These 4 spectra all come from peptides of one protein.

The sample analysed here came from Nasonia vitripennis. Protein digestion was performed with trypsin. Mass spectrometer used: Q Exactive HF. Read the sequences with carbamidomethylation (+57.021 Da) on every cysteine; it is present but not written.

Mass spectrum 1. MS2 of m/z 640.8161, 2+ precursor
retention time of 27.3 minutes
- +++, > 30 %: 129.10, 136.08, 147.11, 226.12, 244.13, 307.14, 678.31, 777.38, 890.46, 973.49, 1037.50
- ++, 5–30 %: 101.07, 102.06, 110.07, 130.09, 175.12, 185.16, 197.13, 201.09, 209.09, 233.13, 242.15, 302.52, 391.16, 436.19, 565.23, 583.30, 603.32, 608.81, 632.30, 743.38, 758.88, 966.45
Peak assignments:
147.11: y1
307.14: y2
436.19: y3
565.23: y4
678.31: y5
777.38: y6
890.46: y7
1037.50: y8
583.30: y9²⁺
244.13: b2
391.16: b3
603.32: b5
129.10: y1-H2O
130.09: y1-NH3
973.49: y8-CH4SO
226.12: b2-H2O
608.81: parent-CH4SO²⁺
632.30: parent-NH3²⁺
102.06: Imm-E
Peptide call: DKM(+15.99)LVIEECK, probability 0.99

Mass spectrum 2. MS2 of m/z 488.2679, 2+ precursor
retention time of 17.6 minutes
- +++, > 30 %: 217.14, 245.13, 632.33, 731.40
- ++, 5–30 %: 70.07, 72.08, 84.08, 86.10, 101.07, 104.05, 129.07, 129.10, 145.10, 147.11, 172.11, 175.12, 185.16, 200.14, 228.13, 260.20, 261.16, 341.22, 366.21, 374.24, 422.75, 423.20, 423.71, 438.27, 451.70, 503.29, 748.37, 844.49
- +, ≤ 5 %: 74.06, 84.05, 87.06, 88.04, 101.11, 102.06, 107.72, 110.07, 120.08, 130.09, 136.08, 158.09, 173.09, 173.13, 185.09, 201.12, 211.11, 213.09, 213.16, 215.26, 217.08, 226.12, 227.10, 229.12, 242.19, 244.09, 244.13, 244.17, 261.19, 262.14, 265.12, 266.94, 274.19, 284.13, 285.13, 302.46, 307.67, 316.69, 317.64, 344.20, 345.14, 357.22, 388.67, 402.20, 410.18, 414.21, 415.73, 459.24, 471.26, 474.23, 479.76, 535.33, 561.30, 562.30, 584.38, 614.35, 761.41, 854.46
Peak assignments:
175.12: y1
503.29: y4
632.33: y5
731.40: y6
366.21: y6²⁺
844.49: y7
422.75: y7²⁺
245.13: b2
344.20: b3
158.09: y1-NH3
307.67: y5-H2O²⁺
217.14: a2
479.76: parent-NH3²⁺
185.16: int(IV-CO)
200.14: int(AK)
201.12: int(VE-CO)
211.11: int(VE-H2O)
213.16: int(IV)
229.12: int(VE)
72.08: Imm-V
84.05: Imm-E-H2O
84.08: Imm-K-NH3
86.10: Imm-L/I
101.11: Imm-K
102.06: Imm-E
104.05: Imm-M
Peptide call: MIVEEAKR, probability 0.98

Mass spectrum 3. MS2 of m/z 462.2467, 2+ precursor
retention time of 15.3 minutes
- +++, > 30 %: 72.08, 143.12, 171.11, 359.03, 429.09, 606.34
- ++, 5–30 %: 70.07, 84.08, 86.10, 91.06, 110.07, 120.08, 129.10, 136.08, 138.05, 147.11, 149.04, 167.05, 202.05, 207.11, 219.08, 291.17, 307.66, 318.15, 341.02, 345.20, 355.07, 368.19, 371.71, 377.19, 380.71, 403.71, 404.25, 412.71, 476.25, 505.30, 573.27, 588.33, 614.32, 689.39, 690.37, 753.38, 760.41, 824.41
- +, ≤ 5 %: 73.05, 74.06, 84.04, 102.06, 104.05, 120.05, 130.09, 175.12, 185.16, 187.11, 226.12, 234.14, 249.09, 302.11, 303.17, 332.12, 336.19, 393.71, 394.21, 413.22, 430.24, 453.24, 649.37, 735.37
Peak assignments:
147.11: y1
234.14: y2
291.17: y3
404.25: y4
505.30: y5
606.34: y6
753.38: y7
377.19: y7²⁺
824.41: y8
412.71: y8²⁺
171.11: b2
318.15: b3
129.10: y1-H2O
130.09: y1-NH3
588.33: y6-H2O
735.37: y7-H2O
345.20: y7-CH4SO²⁺
368.19: y7-H2O²⁺
760.41: y8-CH4SO
380.71: y8-CH4SO²⁺
403.71: y8-H2O²⁺
143.12: a2
430.24: parent-CH4SO²⁺
453.24: parent-H2O²⁺
219.08: int(AM(+15.99))
249.09: int(M(+15.99)T)
72.08: Imm-V
74.06: Imm-T
84.08: Imm-K-NH3
86.10: Imm-L/I
104.05: Imm-M
Peptide call: VAM(+15.99)TTLGSK, probability 0.99

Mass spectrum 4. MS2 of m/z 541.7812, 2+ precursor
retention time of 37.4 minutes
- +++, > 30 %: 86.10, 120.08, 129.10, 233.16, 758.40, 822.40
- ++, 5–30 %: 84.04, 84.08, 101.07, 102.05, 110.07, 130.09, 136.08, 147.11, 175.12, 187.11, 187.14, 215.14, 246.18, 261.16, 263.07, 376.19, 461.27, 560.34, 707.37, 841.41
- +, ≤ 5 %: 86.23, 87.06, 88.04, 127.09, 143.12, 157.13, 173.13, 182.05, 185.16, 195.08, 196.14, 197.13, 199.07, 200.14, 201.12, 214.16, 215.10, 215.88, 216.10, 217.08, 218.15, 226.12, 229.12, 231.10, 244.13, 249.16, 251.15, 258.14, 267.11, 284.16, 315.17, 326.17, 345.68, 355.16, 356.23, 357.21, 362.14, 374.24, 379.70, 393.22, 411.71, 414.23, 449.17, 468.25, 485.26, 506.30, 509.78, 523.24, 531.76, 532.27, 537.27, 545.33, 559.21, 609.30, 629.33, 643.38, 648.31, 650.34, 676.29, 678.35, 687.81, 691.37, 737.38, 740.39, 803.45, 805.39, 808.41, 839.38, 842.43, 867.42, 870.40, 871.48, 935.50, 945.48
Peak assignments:
147.11: y1
246.18: y2
374.24: y3
461.27: y4
560.34: y5
707.37: y6
822.40: y7
411.71: y7²⁺
468.25: y8²⁺
261.16: b2
376.19: b3
129.10: y1-H2O
130.09: y1-NH3
356.23: y3-H2O
357.21: y3-NH3
643.38: y6-CH4SO
758.40: y7-CH4SO
379.70: y7-CH4SO²⁺
871.48: y8-CH4SO
233.16: a2
509.78: parent-CH4SO²⁺
187.11: int(VS)
201.12: int(ID-CO)
216.10: int(SQ)
229.12: int(ID)
263.07: int(DM(+15.99))
315.17: int(VSQ)
362.14: int(DM(+15.99)V)
414.23: int(VSQV)
84.04: Imm-Q-NH3
84.08: Imm-K-NH3
86.10: Imm-L/I
88.04: Imm-D
101.07: Imm-Q
120.08: Imm-F
Peptide call: FIDM(+15.99)VSQVK, probability 0.99

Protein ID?
T-complex protein 1 subunit epsilon (100115898, A0A7M7G6V9).

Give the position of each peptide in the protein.
VAMTTLGSK (169-177), FIDMVSQVK (286-294), DKMLVIEECK (370-379), MIVEEAKR (394-401).

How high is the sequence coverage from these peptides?
Sequence coverage: 36/542 residues, 7%.